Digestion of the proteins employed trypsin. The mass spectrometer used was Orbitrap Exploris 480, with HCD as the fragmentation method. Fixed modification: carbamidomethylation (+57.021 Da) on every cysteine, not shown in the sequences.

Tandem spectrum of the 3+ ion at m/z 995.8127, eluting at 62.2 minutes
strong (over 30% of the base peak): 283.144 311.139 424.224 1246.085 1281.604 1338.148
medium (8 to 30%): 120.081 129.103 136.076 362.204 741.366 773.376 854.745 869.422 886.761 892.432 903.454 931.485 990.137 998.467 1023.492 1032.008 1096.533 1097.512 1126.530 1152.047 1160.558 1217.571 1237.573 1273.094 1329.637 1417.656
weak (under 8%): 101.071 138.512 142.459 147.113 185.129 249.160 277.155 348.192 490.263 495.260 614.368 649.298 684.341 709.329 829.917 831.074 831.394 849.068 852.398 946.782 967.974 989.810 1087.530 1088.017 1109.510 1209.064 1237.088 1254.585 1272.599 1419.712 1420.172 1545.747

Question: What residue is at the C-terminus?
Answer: K (lysine).

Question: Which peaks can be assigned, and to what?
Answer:
b2 311.139
a2 283.144
y22^2 1281.604
y21^2 1246.085
y23^2 1338.148
b3 424.224
immonium Y 136.076
immonium F 120.081
y23^3 892.432
y18^2 1096.533
y20^2 1217.571
y22-17^2 1273.094
y7 741.366
y1-18 129.103
y13^2 773.376
y12 1417.656
y19^2 1160.558
y17^2 1032.008
y23-17^2 1329.637
precursor-17^3 990.137
y19-17^2 1152.047
y9 998.467
y22^3 854.745
y3 362.204
y17-17^2 1023.492
y8 869.422
y10 1126.530
y15^2 903.454
b4 495.260
y16^2 967.974
y11 1254.585
y4 490.263
y18-17^2 1088.017
y20-17^2 1209.064
y14^2 829.917
y18-18^2 1087.530
y12^2 709.329
y21-18^2 1237.088
b24^2 1420.172
y22-18^2 1272.599
y8-17 852.398
y10-17 1109.510
int. YL 277.155
int. YLA 348.192
precursor-18^3 989.810
y13 1545.747
y1 147.113
y24^3 946.782
int. YL-28 249.160
int. LA 185.129
immonium Q 101.071
y6 684.341
b6-17 649.298

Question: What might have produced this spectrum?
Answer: FYLAGNQEQEFLKYQQEQGGHQSQK (almost certain, 99%)